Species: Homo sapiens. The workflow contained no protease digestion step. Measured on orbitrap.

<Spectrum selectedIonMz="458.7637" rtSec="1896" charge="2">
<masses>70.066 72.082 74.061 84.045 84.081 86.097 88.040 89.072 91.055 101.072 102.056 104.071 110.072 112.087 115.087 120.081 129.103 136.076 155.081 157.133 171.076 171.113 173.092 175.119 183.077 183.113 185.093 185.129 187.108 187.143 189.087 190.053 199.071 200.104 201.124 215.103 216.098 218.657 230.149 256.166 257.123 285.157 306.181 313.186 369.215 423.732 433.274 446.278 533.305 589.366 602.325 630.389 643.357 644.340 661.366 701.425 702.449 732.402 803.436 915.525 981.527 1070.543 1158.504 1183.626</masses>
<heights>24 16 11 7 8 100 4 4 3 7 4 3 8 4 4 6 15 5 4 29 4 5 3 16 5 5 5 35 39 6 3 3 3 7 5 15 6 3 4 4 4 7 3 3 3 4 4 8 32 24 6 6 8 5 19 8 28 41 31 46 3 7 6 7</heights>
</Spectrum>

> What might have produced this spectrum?
IAAQSGLTR
Estimated confidence: firm, 99%

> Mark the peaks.
y1 175.119; y5 533.305; y6 661.366; y7 732.402; y8 803.436; b2 185.129; b3 256.166; y6-H2O 643.357; y6-NH3 644.340; a2 157.133; GL internal 171.113; AQ internal 200.104; QS internal 216.098; immonium T 74.061; immonium Q-NH3 84.045; immonium L/I 86.097; immonium Q 101.072; immonium R-NH3 112.087

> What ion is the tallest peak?
m/z 86.097 represents immonium L/I, namely the immonium ion of leucine or isoleucine.

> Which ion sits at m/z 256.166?
You are looking at b3 at m/z 256.166, which corresponds to the first 3 residues (IAA), charge 1+.